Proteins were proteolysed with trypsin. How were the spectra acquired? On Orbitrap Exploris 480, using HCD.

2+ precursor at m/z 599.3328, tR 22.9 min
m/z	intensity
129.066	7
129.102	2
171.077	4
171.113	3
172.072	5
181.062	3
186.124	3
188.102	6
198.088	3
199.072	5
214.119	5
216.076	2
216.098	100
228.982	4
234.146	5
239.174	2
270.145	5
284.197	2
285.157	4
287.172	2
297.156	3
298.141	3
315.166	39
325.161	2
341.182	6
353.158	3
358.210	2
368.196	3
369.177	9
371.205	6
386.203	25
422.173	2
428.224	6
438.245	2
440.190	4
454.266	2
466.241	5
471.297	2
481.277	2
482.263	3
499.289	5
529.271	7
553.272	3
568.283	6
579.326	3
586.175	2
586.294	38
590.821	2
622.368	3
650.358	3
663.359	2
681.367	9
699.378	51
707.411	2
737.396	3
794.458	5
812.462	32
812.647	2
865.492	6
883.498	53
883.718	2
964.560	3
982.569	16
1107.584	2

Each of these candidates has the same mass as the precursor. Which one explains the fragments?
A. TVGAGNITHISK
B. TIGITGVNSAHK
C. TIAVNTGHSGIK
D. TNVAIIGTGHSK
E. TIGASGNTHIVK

D

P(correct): 99%
Ions assigned:
234.146: y2+ +SK
371.205: y3+ +H
428.224: y4+ +G
529.271: y5+ +T
586.294: y6+ +G
699.378: y7+ +I
812.462: y8+ +I
883.498: y9+ +A
982.569: y10+ +V
216.098: b2+ +TN
315.166: b3+ +V
386.203: b4+ +A
499.289: b5+ +I
129.102: y1-H2O+
568.283: y6-H2O+
681.367: y7-H2O+
794.458: y8-H2O+
865.492: y9-H2O+
964.560: y10-H2O+
198.088: b2-H2O+
199.072: b2-NH3+
297.156: b3-H2O+
298.141: b3-NH3+
368.196: b4-H2O+
369.177: b4-NH3+
481.277: b5-H2O+
482.263: b5-NH3+
188.102: a2+
287.172: a3+
358.210: a4+
590.821: p-NH3++
171.113: int VA
186.124: int NV-CO
214.119: int NV
284.197: int VAI
285.157: int NVA
353.158: int GTGH